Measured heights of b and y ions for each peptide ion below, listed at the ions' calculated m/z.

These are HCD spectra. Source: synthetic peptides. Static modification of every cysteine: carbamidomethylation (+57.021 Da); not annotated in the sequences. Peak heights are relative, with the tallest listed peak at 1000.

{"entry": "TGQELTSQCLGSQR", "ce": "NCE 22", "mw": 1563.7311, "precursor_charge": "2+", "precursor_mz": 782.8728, "ms2": {"175.1190": [67, "y1"], "287.1350": [133, "b3"], "303.1775": [67, "y2"], "390.2096": [200, "y3"], "416.1776": [333, "b4"], "447.2310": [467, "y4"], "529.2617": [400, "b5"], "560.3151": [200, "y5"], "630.3093": [267, "b6"], "703.8383": [200, "y12 2+"], "717.3414": [67, "b7"], "720.3458": [400, "y6"], "845.4000": [133, "b8"], "848.4043": [333, "y7"], "935.4363": [667, "y8"], "1005.4306": [67, "b9"], "1036.4840": [1000, "y9"], "1118.5146": [200, "b10"], "1149.5681": [333, "y10"], "1175.5361": [67, "b11"], "1278.6107": [200, "y11"]}}

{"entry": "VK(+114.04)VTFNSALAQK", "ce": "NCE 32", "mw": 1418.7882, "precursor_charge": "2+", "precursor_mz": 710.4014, "ms2": {"147.1128": [180, "y1"], "275.1714": [90, "y2"], "342.2136": [390, "b2"], "346.2085": [270, "y3"], "441.2820": [190, "b3"], "459.2926": [170, "y4"], "530.3297": [50, "y5"], "542.3297": [30, "b4"], "617.3617": [100, "y6"], "660.8671": [140, "y11 2+"], "689.3981": [30, "b5"], "731.4046": [200, "y7"], "878.4730": [260, "y8"], "961.5101": [120, "b8"], "979.5208": [840, "y9"], "1074.5942": [30, "b9"], "1078.5891": [1000, "y10"]}}

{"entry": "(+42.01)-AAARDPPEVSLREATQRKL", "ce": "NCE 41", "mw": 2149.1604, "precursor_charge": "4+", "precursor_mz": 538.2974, "ms2": {"132.1019": [20, "y1"], "185.0921": [130, "b2"], "256.1292": [80, "b3"], "260.1969": [50, "y2"], "264.1323": [20, "b5 2+"], "312.6586": [30, "b6 2+"], "412.2303": [140, "b4"], "416.2980": [30, "y3"], "501.2962": [50, "y8 2+"], "527.2573": [1000, "b5"], "541.9774": [20, "y14 3+"], "544.3566": [30, "y4"], "557.8382": [60, "y9 2+"], "580.3197": [60, "y15 3+"], "601.3542": [530, "y10 2+"], "624.3100": [360, "b6"], "630.9976": [30, "b17 3+"], "645.4042": [70, "y5"], "650.8884": [590, "y11 2+"], "656.0325": [90, "y17 3+"], "673.6959": [70, "b18 3+"], "679.7115": [300, "y18 3+"], "715.4097": [390, "y12 2+"], "763.9361": [400, "y13 2+"], "812.4625": [300, "y14 2+"], "845.4839": [110, "y7"], "850.4053": [200, "b8"]}}

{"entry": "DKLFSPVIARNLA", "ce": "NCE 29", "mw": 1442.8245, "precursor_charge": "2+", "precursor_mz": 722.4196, "ms2": {"244.1292": [364, "b2"], "357.2133": [409, "b3"], "427.2664": [30, "y8 2+"], "473.2831": [45, "y4"], "486.2816": [61, "b9 2+"], "504.2816": [303, "b4"], "544.3202": [121, "y5"], "591.3137": [212, "b5"], "621.3537": [45, "b11 2+"], "657.4042": [91, "y6"], "664.9061": [106, "y12 2+"], "677.8957": [76, "b12 2+"], "756.4727": [45, "y7"], "787.4349": [15, "b7"], "853.5254": [1000, "y8"], "900.5189": [30, "b8"], "940.5574": [773, "y9"], "971.5560": [15, "b9"], "1087.6259": [697, "y10"], "1200.7100": [318, "y11"]}}

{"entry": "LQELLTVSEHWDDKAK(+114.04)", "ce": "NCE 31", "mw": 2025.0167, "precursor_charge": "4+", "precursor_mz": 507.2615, "ms2": {"242.1499": [430, "b2"], "261.1557": [220, "y1"], "288.1610": [30, "y4 2+"], "332.1928": [120, "y2"], "371.1925": [510, "b3"], "460.2878": [40, "y3"], "484.2766": [400, "b4"], "507.2436": [360, "y7 2+"], "571.7649": [40, "y8 2+"], "575.3148": [130, "y4"], "597.3607": [130, "b5"], "615.2809": [1000, "y9 2+"], "664.8151": [720, "y10 2+"], "690.3417": [190, "y5"], "698.4083": [40, "b6"], "715.3389": [980, "y11 2+"], "771.8810": [340, "y12 2+"], "876.4210": [270, "y6"], "1013.4799": [70, "y7"], "1229.5546": [40, "y9"]}}

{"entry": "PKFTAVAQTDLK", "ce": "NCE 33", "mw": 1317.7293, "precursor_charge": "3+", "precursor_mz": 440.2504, "ms2": {"147.1128": [840, "y1"], "226.1550": [290, "b2"], "260.1969": [780, "y2"], "358.2105": [40, "b7 2+"], "373.2234": [100, "b3"], "375.2238": [220, "y3"], "474.2711": [30, "b4"], "476.2715": [570, "y4"], "545.3082": [450, "b5"], "604.3301": [340, "y5"], "644.3766": [190, "b6"], "675.3672": [1000, "y6"], "715.4138": [110, "b7"], "774.4356": [100, "y7"]}}